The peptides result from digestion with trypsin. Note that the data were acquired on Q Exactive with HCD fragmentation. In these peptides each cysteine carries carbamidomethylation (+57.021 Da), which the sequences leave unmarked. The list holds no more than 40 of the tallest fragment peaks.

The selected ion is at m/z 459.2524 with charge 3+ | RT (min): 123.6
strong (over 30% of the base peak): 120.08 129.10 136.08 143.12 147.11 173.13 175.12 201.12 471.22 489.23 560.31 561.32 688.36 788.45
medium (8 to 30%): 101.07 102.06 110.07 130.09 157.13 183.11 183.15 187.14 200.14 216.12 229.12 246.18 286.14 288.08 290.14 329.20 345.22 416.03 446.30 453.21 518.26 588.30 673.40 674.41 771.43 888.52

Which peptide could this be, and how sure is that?
KDGSTVNLDSLVK
Assignment confidence: 99%

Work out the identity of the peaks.
y1-H2O+: 129.10
y1-NH3+: 130.09
y1+: 147.11
y2+: 246.18
b6-NH3++: 286.14
y6-NH3++: 329.20
y4+: 446.30
b5-H2O+: 471.22
b5+: 489.23
y5+: 561.32
b6+: 588.30
y6+: 674.41
y7-NH3+: 771.43
y7+: 788.45